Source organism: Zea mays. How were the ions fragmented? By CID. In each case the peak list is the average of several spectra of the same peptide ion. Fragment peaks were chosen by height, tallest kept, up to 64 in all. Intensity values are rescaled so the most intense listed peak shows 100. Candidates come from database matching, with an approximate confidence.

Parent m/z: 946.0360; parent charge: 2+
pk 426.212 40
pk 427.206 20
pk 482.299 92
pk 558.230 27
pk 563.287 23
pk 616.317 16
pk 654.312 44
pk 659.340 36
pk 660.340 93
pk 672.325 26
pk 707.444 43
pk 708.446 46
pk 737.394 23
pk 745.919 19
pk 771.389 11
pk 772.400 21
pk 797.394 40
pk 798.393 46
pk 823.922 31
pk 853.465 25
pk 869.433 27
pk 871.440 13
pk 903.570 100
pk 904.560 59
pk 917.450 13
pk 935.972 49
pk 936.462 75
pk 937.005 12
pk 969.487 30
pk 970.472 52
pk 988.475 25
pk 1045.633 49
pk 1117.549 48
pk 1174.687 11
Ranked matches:
#1 SVTLSQTEAAPVPKPPLR	good
PTMs: none; Molecular formula: C84H143N23O26; Theoretical neutral mass: 1890.0575 Da; Share of listed intensity explained: 40%; Bond coverage: 8 of 17; Residues whose order the peaks leave open: S1-L4, S5-Q6, P11-V12, P13-K14, P15-R18
Assignments: 482.299 y4, 707.444 y6, 903.570 y8, 1045.633 y10, 1174.687 y11, 745.919 y14++, 616.317 b6, 917.450 b9, 988.475 b10, 737.394 y14-NH3++, 970.472 b10-H2O, 937.005 precursor-H2O++, 904.560 y8 13C